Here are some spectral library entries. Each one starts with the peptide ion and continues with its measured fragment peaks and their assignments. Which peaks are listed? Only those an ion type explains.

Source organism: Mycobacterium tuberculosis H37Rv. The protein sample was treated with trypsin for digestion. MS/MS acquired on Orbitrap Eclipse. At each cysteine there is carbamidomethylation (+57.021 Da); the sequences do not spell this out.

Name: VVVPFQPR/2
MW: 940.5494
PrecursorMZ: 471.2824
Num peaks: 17
120.081 4 imm. F
158.092 4 y1-NH3
171.149 48 a2
175.119 14 y1
199.144 44 b2
217.134 5 internal PF-CO
245.129 4 internal PF
255.146 6 y2-NH3
272.172 8 y2
322.680 31 y5^2
373.187 8 internal PFQ
400.231 8 y3
547.299 18 y4
627.326 4 y5-NH3
644.352 100 y5
743.420 33 y6
842.484 3 y7
Conf.: confident, 99%

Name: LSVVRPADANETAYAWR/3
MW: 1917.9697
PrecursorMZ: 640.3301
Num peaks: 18
136.076 34 imm. Y
173.128 31 a2
175.119 52 y1
201.123 36 b2
301.114 39 internal DAN
361.200 22 y2
432.237 42 y3
595.298 92 y4
666.337 100 y5
767.382 85 y6
810.401 51 y14^2
838.483 23 b8
859.934 62 y15^2
894.447 26 y16-H2O^2
896.428 28 y7
903.453 67 y16^2
903.952 82 y16^2 isotope
1023.561 18 b10
Conf.: confident, 99%

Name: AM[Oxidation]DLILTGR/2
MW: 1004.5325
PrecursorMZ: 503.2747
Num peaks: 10
155.082 13 b2-CH4SO
175.119 37 y1
219.080 17 b2
333.187 16 y3
334.108 38 b3
446.273 55 y4
471.275 19 p-CH4SO^2
559.358 59 y5
672.442 31 y6
787.469 100 y7
Conf.: confident, 99%